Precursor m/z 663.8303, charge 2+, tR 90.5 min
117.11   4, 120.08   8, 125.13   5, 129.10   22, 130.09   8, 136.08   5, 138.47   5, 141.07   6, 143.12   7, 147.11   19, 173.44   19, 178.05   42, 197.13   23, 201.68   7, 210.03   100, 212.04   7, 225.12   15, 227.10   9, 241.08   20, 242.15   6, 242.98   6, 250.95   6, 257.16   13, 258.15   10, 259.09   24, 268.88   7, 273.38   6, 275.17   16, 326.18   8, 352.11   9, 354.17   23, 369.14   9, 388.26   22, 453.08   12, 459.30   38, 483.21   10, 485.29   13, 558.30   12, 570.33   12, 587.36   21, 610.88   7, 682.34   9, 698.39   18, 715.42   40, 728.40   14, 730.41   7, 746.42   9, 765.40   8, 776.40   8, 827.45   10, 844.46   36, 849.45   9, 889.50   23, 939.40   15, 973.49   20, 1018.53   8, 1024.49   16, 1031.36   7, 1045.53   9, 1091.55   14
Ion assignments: {"715.42": "y6", "459.30": "y4", "844.46": "y7", "197.13": "a2", "354.17": "b3", "129.10": "y1-H2O", "388.26": "y3", "587.36": "y5", "973.49": "y8", "147.11": "y1", "698.39": "y6-NH3", "275.17": "y2", "939.40": "b8", "225.12": "b2", "257.16": "y2-H2O", "570.33": "y5-NH3", "258.15": "y2-NH3", "483.21": "b4", "326.18": "a3", "130.09": "y1-NH3"}
Assignment: [Gln->pyro-Glu]-QLEEEQQALQK (0.99)
Modifications: cyclisation to pyroglutamate on the N-terminus
Calculated mass: 1325.6463 Da
Error: -0.2 ppm
Share of listed intensity explained: 43%
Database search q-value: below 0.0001
Order taken from the database: Q1-L2

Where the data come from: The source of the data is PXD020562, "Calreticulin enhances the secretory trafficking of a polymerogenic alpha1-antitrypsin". Origin (species): Homo sapiens. Proteins were subjected to digestion with trypsin. Ion dissociation was performed by HCD.